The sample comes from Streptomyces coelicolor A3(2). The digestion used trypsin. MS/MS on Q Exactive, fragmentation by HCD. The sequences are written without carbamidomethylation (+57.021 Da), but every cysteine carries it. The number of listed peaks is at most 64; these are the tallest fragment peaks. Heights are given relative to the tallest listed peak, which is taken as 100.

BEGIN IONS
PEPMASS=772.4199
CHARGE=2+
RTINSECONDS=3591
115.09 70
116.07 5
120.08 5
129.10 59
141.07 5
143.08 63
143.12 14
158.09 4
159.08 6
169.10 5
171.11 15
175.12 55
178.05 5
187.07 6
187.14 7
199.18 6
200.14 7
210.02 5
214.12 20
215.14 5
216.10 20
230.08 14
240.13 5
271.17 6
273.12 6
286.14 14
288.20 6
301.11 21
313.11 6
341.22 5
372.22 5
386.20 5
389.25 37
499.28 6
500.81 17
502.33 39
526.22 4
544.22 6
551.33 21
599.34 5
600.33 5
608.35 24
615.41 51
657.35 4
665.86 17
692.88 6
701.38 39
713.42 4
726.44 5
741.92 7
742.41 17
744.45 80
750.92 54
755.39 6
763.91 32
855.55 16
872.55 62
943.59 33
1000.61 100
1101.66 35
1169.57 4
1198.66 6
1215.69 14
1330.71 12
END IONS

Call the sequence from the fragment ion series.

Neutral precursor mass: 1542.825 Da, from m/z 772.4199 at charge 2+.

Beginning at water plus a proton (19.018), read the y ions from the C-terminus:
y1 175.12: +156.10 = R
y2 288.20: +113.08 = L/I
y3 389.25: +101.05 = T
y4 502.33: +113.08 = L/I
y5 615.41: +113.08 = L/I
y6 744.45: +129.04 = E
y7 872.55: +128.10 = K
y8 943.59: +71.04 = A
y9 1000.61: +57.02 = G
y10 1101.66: +101.05 = T
y11 1215.69: +114.03 = N
Step from the final y ion to the whole peptide (MH+): 328.14 = an unassigned stretch

Start at 1.007 (a proton) and follow the b series from the N-terminus:
b(n) 143.08: +142.07 = a mass that would fit A + A
b(n) 214.12: +71.04 = A

b 214.12 plus y 1215.69 differs from the neutral mass plus two protons by 115.03 = D

Reading, N- to C-terminus: <142.07>ADNTGAKELLTLR (unresolved stretches are given as masses). I and L are not distinguished.

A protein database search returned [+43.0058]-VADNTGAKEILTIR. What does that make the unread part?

Gap 142.07 -> [+43.0058]-V (142.074)
Whole peptide: calculated 1542.837 Da, measured 1542.825.

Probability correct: 90%
Fragment matches: y9 (1000.61), y6 (744.45), a1 (115.09), b1 (143.08), y7 (872.55), y1 (175.12), y5 (615.41), y4 (502.33), y13++ (701.38), y3 (389.25), y10 (1101.66), y8 (943.59), prec-NH3++ (763.91), y11++ (608.35), int. ADN (301.11), y10++ (551.33), b2 (214.12), int. NT (216.10), y12++ (665.86), y9++ (500.81), y11 (1215.69), int. DN (230.08), int. LT-CO (187.14), int. AK (200.14), int. AD (187.07), y2-NH3 (271.17), y11-NH3 (1198.66), y2 (288.20), int. NTG (273.12), int. TG (159.08), int. TG-H2O (141.07), int. LT (215.14), y3-NH3 (372.22), y11-H2O++ (599.34), y6-H2O (726.44), int. GAKE (386.20), y1-NH3 (158.09), y12-NH3++ (657.35), b5-H2O (526.22)